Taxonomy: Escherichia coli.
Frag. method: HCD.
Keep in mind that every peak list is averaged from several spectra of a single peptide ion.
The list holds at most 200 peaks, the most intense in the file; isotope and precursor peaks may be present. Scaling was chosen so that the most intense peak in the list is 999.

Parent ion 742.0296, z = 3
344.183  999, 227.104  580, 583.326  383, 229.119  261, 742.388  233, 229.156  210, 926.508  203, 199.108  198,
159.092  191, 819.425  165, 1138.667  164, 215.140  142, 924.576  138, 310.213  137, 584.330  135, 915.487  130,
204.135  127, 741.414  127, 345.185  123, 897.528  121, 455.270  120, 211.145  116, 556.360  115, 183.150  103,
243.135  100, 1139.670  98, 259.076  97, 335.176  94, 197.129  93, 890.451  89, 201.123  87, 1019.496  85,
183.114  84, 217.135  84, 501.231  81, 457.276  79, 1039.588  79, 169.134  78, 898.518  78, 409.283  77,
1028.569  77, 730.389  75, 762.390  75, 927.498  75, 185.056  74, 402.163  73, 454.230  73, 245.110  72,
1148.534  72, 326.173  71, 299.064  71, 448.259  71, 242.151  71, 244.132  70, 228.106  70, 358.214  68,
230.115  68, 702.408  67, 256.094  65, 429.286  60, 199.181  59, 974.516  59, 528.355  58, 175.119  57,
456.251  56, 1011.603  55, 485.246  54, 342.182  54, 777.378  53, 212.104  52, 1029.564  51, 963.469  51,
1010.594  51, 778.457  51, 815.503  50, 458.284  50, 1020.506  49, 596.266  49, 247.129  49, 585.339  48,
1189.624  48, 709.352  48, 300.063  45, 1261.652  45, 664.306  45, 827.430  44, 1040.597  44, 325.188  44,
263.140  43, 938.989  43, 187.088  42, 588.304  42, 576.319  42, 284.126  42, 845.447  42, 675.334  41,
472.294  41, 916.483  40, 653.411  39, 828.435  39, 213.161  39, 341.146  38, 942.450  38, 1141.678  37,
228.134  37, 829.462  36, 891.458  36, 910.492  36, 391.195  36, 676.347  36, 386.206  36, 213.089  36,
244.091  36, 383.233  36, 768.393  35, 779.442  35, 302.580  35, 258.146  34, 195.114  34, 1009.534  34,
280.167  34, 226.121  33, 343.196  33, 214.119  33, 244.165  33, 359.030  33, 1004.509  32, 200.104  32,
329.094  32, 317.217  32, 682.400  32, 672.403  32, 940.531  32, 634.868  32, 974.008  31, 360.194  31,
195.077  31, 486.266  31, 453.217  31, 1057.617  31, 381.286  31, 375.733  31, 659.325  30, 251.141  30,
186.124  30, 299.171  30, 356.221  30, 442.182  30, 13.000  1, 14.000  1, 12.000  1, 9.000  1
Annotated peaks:
- y2, 204.135
- y3, 335.176
- y4, 448.259
- y5, 576.319
- y6, 762.390
- y7, 819.425
- y8, 890.451
- y9, 1019.496
- y10, 1148.534
- y11, 1261.652
- b4, 402.163
- b5, 501.231
- b6, 664.306
- b7, 777.378
- b8, 963.469
- y2-H2O, 186.124
- b2-H2O, 185.056
- b3-H2O, 256.094
- W immonium, 159.092
- y8 isotope, 891.458
- y9 isotope, 1020.506
Candidates: {"DSAQVYLWLEEAGWQIMGK": "99%"}
Elemental formula: C102H150N24O30S | Residues whose order the peaks leave open: D1-Q4, G18-K19